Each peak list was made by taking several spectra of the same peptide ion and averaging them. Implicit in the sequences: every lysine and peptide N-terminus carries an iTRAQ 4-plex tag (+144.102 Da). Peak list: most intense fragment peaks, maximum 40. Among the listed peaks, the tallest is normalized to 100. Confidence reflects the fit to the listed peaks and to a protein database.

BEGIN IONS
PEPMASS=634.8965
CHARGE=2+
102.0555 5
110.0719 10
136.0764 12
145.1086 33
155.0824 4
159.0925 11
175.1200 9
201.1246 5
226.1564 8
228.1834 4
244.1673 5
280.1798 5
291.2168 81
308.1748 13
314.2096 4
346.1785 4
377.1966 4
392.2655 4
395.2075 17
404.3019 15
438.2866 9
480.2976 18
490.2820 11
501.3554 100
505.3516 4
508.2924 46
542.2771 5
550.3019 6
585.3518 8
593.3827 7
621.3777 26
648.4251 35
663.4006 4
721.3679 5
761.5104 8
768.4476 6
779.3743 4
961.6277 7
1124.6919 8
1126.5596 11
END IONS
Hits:
1) YSLLFPLK (almost certain)
Modifications: only the fixed ones
Chemical formula: C58[13C]6H101N11[15N]2O13
Explained intensity: 78%
Order taken from the database: none
Peak assignments:
ion	m/z
y3+	501.3554
y1+	291.2168
b3+	508.2924
y4+	648.4251
whole tag	145.1086
b4+	621.3777
a3+	480.2976
b2+	395.2075
y2+	404.3019
b1+	308.1748
imm(Y)	136.0764
b3-H2O+	490.2820
y5+	761.5104
a4+	593.3827
y7+	961.6277
b5+	768.4476
a1+	280.1798
int. SL	201.1246
int. SLL	314.2096
b2-H2O+	377.1966

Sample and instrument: Sample organism: Plasmodium falciparum. Fragmentation was done with HCD.